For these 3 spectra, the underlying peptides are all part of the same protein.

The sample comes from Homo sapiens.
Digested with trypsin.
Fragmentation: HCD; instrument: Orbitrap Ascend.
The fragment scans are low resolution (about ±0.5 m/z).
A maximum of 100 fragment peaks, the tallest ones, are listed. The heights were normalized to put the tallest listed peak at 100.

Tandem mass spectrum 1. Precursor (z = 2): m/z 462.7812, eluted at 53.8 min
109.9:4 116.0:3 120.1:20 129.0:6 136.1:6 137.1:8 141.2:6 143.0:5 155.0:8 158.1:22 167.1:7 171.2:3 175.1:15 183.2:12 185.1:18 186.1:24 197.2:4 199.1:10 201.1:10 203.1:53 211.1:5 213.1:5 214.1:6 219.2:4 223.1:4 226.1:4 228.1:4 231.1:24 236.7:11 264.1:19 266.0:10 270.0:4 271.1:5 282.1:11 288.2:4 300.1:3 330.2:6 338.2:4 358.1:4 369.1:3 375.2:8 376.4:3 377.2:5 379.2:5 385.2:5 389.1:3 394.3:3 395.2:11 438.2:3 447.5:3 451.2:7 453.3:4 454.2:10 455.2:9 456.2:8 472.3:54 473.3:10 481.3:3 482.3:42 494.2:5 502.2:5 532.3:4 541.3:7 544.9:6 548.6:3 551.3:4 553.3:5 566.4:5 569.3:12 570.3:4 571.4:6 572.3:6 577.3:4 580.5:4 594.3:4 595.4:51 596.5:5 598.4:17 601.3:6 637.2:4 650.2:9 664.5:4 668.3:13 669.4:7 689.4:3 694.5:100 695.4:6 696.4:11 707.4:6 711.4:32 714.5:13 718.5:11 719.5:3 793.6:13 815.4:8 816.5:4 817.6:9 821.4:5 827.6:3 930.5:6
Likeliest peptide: MVVLSLPR[+10.0083]
Confidence in the match: 0.99
Not ruled out: nothing close
Peak assignments: 167.1 -> y1-H2O | 185.1 -> y1 | 203.1 -> a2 | 213.1 -> b2-H2O | 231.1 -> b2 | 264.1 -> y2-H2O | 282.1 -> y2 | 330.2 -> b3 | 395.2 -> y3 | 482.3 -> y4 | 595.4 -> y5 | 596.5 -> y5 13C | 694.5 -> y6 | 695.4 -> y6 13C | 793.6 -> y7

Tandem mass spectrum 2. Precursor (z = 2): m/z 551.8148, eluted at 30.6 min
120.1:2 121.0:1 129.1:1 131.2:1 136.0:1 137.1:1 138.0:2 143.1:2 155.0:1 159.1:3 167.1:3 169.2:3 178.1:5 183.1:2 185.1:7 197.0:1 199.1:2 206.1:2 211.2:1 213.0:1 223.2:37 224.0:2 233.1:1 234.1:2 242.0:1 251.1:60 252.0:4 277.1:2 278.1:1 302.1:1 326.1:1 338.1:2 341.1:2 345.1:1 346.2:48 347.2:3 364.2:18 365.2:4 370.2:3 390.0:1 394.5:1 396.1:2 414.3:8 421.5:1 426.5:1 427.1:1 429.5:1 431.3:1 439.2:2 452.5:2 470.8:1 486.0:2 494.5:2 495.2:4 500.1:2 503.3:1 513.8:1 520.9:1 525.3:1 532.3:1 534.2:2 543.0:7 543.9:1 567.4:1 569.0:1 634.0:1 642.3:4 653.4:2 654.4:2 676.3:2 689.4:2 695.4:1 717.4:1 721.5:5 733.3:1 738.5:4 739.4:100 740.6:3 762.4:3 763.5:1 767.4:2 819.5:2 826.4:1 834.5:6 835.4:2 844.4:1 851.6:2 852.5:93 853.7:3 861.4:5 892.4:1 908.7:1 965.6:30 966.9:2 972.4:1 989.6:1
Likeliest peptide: HLLPVETQR[+10.0083]
Confidence in the match: 0.99
Not ruled out: nothing close
Peak assignments: 167.1 -> y1-H2O | 185.1 -> y1 | 223.2 -> a2 | 251.1 -> b2 | 346.2 -> b3-H2O | 364.2 -> b3 | 365.2 -> b3 13C | 370.2 -> y6^2 | 396.1 -> y3-H2O | 414.3 -> y3 | 642.3 -> y5 | 721.5 -> y6-H2O | 739.4 -> y6 | 740.6 -> y6 13C | 762.4 -> a7 | 834.5 -> y7-H2O | 852.5 -> y7 | 853.7 -> y7 13C | 965.6 -> y8

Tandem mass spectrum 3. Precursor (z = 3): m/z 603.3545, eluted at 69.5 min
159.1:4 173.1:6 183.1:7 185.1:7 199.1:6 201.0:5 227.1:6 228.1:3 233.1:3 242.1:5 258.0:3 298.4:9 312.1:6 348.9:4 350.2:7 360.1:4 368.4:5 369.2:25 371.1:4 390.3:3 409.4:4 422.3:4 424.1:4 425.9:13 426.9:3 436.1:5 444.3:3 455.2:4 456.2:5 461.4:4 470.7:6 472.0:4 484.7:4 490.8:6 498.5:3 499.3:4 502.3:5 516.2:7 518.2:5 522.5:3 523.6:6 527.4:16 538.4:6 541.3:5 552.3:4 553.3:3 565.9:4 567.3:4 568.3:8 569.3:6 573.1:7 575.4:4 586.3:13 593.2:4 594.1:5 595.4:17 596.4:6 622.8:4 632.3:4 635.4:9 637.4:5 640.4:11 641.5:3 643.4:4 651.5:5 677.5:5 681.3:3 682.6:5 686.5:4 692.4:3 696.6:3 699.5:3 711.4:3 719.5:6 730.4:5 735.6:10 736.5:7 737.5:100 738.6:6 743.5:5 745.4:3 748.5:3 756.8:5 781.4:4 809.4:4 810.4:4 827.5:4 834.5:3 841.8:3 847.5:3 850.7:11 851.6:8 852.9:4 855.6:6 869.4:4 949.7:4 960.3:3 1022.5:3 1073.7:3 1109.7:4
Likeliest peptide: LSLSNAISTALPLTQLR[+10.0083]
Confidence in the match: 0.99
Not ruled out: nothing close
Peak assignments: 185.1 -> y1 | 298.4 -> y2 | 369.2 -> y6^2 | 425.9 -> y7^2 | 527.4 -> y4 | 586.3 -> b6 | 640.4 -> y5 | 699.5 -> b7 | 737.5 -> y6 | 738.6 -> y6 13C | 850.7 -> y7 | 851.6 -> y7 13C | 1022.5 -> y9 | 1109.7 -> y10

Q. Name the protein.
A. Cytoplasmic dynein 1 heavy chain 1 (DYNC1H1, Q14204).